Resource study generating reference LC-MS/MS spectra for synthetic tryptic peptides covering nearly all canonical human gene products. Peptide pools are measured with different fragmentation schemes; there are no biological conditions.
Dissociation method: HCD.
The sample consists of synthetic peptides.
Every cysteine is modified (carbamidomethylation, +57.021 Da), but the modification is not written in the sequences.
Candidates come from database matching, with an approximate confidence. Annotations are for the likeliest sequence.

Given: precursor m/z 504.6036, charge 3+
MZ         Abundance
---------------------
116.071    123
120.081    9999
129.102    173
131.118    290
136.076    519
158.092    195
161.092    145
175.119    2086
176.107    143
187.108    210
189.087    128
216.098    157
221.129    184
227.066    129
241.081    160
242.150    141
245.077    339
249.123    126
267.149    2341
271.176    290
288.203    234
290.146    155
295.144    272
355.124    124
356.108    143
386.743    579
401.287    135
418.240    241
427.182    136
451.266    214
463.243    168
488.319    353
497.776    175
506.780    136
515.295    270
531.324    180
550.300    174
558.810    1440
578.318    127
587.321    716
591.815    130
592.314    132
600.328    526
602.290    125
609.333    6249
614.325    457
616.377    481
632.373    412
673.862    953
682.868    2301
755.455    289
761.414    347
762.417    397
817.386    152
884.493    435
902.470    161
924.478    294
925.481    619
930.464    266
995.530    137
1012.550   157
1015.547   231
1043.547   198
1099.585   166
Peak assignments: 175.119 (y1 +R), 288.203 (y2 +I), 401.287 (y3 +I), 488.319 (y4 +S), 616.377 (y5 +Q), 386.743 (y6++ +R), 451.266 (y7++ +E), 515.295 (y8++ +Q), 558.810 (y9++ +S), 609.333 (y10++ +T), 682.868 (y11++ +F), 295.144 (b2 +FF), 158.092 (y1-NH3), 271.176 (y2-NH3), 755.455 (y6-NH3), 884.493 (y7-NH3), 1012.550 (y8-NH3), 506.780 (y8-NH3++), 1099.585 (y9-NH3), 550.300 (y9-NH3++), 600.328 (y10-H2O++), 673.862 (y11-H2O++), 267.149 (a2), 161.092 (internal TS-CO), 189.087 (internal TS), 216.098 (internal SQ), 221.129 (internal FT-CO), 249.123 (internal FT), 120.081 (imm F)
Putative peptide: FFTSQERQSIIR
Match probability: 99%
Mods: none
Molecular formula: C67H106N20O20
Monoisotopic mass: 1510.7892 Da
Error: -0.2 ppm
Share of listed intensity explained: 79%
Stretches of unproven order: none